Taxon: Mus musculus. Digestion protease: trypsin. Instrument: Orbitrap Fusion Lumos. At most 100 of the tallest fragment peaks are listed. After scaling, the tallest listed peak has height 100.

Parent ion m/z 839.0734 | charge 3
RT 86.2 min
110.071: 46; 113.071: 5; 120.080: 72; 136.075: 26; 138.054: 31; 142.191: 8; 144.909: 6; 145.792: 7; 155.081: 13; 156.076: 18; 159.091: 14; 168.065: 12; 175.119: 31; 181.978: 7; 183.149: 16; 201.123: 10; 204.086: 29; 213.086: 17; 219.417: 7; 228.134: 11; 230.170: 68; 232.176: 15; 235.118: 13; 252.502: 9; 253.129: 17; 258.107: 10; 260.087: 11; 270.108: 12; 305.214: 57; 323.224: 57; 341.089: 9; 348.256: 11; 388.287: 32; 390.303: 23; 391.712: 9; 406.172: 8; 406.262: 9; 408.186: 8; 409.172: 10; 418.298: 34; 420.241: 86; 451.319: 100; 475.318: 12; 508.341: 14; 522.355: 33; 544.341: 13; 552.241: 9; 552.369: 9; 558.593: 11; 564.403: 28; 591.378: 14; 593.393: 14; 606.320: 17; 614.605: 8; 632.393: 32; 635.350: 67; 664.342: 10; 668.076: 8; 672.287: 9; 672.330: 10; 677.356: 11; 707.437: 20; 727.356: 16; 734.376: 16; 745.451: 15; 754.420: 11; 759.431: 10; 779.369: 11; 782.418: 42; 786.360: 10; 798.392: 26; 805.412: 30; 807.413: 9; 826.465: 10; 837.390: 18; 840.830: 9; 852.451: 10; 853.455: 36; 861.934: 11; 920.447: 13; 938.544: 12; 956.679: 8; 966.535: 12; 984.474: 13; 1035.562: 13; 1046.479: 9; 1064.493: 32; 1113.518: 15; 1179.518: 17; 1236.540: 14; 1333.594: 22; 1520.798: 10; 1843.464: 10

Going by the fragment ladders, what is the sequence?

The precursor's neutral mass is 2514.198 Da, given m/z 839.0734 and charge 3+.

In the y series, reading runs from the C-terminus and begins at water plus a proton (19.018):
y1 175.119: +156.101 = R
y(n) 606.320: +431.201 = a gap (residues unknown)
y(n) 677.356: +71.036 = A
y(n) 734.376: +57.020 = G
y(n) 805.412: +71.036 = A
y(n) 920.447: +115.035 = D
y(n) 1064.493: +144.046 = a gap that may be G + S (this step gives no order)
y(n) 1179.518: +115.025 = possibly D
y(n) 1236.540: +57.022 = G
y(n) 1333.594: +97.054 = P
Remainder from the last y ion to MH+: 1181.61 = a gap (residues unknown)

b ladder, read from the N-terminal end, beginning with a proton (1.007):
b1 418.298: +417.291 = L/I with the terminal +304.21
b2 475.318: +57.020 = G
b3 635.350: +160.032 = C(+57.02)
b4 782.418: +147.068 = F
b5 853.455: +71.037 = A
b6 966.535: +113.080 = L/I

b 966.535 plus y 1333.594 differs from the neutral mass plus two protons by 216.08 = a gap that may be D + T, or E + S (this step gives no order)

That gives (+304.21)-LGC(+57.02)FAL<gap 216.08>PG<gap 115.025><gap 144.046>DAGA<gap 431.201>R; these steps do not settle the rest. Leu and Ile weigh the same, so both are written L.

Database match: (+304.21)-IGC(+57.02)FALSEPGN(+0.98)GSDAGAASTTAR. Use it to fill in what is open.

SE accounts for the 216.08 gap (calc. 216.075).
N(+0.98) accounts for the 115.025 gap (calc. 115.027).
GS accounts for the 144.046 gap (calc. 144.053).
ASTTA accounts for the 431.201 gap (calc. 431.202).
Total: 2514.198 Da calculated, 2514.198 Da from the precursor.

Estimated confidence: 0.99
Marked peaks: 120.080 -> immonium F | 175.119 -> y(1) | 260.087 -> internal N(+0.98)GS | 270.108 -> internal PGN(+0.98) | 305.214 -> whole tag | 390.303 -> a(1) | 418.298 -> b(1) | 475.318 -> b(2) | 606.320 -> y(6) | 635.350 -> b(3) | 677.356 -> y(7) | 734.376 -> y(8) | 754.420 -> a(4) | 782.418 -> b(4) | 805.412 -> y(9) | 853.455 -> b(5) | 920.447 -> y(10) | 938.544 -> a(6) | 966.535 -> b(6) | 1035.562 -> b(7)-H2O | 1046.479 -> y(12)-H2O | 1064.493 -> y(12) | 1179.518 -> y(13) | 1236.540 -> y(14) | 1333.594 -> y(15)